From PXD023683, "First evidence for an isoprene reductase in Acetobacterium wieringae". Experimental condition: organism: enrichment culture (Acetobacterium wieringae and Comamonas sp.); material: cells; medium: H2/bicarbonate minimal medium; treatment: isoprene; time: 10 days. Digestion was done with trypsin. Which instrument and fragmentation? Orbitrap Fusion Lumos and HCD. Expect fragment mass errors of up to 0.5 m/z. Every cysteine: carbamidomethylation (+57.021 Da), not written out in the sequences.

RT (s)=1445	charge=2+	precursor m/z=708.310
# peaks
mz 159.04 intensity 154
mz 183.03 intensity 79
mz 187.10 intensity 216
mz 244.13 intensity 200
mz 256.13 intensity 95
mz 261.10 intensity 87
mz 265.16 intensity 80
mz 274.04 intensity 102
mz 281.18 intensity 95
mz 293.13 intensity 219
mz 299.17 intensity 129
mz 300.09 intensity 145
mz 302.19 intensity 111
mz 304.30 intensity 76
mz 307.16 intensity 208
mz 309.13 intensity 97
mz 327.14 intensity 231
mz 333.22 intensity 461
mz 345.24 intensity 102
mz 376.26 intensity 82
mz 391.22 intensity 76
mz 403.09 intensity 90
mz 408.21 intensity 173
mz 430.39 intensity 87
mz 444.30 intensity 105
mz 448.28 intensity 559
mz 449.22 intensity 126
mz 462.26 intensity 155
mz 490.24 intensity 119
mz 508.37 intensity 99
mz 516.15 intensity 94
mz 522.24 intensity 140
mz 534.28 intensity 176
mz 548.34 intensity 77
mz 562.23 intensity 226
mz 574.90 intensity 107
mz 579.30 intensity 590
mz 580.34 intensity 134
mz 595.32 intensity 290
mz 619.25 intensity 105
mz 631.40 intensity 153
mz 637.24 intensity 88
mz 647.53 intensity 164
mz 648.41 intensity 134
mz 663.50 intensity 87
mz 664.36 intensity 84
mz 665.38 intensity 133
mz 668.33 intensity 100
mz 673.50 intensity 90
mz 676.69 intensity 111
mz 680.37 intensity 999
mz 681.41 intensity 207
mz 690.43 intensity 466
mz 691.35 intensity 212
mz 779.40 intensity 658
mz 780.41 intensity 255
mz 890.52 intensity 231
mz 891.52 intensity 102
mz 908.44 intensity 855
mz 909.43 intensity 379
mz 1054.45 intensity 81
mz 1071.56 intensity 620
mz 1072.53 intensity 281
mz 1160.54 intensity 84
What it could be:
  ADGTYEVTGNTCK (very high)
Chemical formula: C57H90N16O24S
Bonds covered: 10 of 12
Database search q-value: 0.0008
Precursor neutral mass: 1414.605 Da
Ions assigned:
680.37  y6
908.44  y8
779.40  y7
1071.56  y9
579.30  y5
909.43  y8 iso1
1072.53  y9 iso1
780.41  y7 iso1
327.14  b4-H2O
562.23  y5-NH3
187.10  b2
307.16  y2
681.41  y6 iso1
244.13  b3
408.21  y3
159.04  a2
522.24  y4
580.34  y5 iso1
490.24  b5-H2O
619.25  b6-H2O
345.24  b4
508.37  b5
637.24  b6
1054.45  y9-NH3
391.22  y3-NH3